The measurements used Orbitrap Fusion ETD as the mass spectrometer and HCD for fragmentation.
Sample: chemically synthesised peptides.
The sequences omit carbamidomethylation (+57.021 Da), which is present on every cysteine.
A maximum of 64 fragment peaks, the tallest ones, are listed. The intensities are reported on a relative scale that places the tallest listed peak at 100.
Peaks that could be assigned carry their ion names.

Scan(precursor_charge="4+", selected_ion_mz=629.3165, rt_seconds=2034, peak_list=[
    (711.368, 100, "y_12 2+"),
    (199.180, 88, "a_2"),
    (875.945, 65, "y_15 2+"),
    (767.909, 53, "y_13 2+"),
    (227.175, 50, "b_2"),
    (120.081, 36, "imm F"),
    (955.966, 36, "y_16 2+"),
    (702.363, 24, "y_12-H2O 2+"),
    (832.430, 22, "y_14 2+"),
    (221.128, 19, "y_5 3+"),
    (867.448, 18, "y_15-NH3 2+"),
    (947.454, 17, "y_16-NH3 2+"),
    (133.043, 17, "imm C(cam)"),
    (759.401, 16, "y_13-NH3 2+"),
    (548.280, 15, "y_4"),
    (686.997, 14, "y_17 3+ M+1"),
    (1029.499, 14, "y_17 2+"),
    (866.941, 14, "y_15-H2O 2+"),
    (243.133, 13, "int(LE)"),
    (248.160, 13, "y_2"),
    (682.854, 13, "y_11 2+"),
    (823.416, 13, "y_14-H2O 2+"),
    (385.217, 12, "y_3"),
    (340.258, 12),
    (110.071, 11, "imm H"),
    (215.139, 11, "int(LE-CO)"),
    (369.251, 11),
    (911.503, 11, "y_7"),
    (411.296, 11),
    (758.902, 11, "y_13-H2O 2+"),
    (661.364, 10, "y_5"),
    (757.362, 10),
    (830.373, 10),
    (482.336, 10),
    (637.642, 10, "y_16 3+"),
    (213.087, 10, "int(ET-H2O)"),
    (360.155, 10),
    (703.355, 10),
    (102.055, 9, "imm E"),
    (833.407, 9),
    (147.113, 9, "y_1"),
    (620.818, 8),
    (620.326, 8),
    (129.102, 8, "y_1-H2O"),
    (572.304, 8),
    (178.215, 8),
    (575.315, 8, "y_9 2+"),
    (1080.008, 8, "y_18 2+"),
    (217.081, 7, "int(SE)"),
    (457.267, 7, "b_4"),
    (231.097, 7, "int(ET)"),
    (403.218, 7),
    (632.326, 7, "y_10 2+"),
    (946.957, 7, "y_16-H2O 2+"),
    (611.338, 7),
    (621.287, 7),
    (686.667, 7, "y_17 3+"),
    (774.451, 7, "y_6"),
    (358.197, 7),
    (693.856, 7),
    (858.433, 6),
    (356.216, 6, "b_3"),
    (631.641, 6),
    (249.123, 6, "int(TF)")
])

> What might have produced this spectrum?
LLETFCSEIGTNHTHLLYHTK
Confidence: almost certain, 99%
Not ruled out: none found

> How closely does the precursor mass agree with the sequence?
The m/z calculates to 629.3166, so the error is -0.2 ppm.

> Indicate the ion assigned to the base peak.
m/z 711.368 is assigned as y_12 2+, that is, the last 12 residues (GTNHTHLLYHTK), charge 2+.